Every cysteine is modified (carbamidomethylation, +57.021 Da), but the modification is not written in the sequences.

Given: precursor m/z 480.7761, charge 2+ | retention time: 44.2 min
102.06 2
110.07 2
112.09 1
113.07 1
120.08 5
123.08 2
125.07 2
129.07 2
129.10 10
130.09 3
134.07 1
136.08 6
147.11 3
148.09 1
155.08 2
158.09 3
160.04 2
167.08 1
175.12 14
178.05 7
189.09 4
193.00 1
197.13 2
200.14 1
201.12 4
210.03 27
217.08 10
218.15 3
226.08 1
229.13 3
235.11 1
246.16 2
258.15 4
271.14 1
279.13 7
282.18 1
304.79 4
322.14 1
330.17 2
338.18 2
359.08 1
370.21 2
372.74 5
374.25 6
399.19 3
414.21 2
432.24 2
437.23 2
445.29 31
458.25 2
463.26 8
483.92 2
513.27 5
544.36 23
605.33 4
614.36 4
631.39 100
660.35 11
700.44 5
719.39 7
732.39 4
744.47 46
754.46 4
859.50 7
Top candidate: TDLSVAKAR [near certain]
Modified residues: none
Molecular formula: C40H73N13O14
Calculated mass: 959.5400 Da
Bonds covered: 8 of 8
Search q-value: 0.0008
Protein match: Uncharacterized protein (CHLRE_09g405500v5, A0A2K3DF70)
Neutral mass: 959.538 Da
Peptide ends: one end was not made by the enzyme
Order not shown by the fragments: none
Fragment assignments:
- 112.09: R-NH3 immonium
- 158.09: y1-NH3
- 175.12: y1
- 189.09: a2
- 200.14: internal AK
- 201.12: internal LS
- 217.08: b2
- 229.13: y2-NH3
- 246.16: y2
- 258.15: internal SVA
- 330.17: b3
- 372.74: y7²⁺
- 374.25: y3
- 399.19: b4-H2O
- 445.29: y4
- 544.36: y5
- 614.36: y6-NH3
- 631.39: y6
- 744.47: y7
- 859.50: y8

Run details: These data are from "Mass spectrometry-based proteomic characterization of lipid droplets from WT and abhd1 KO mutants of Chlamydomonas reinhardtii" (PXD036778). The sample derives from Chlamydomonas reinhardtii. Conditions of this sample: material: isolated lipid droplets; treatment: nitrogen starvation; genotype: abhd1-2 knockout. Protein cleavage by trypsin. Source instrument: Q Exactive HF.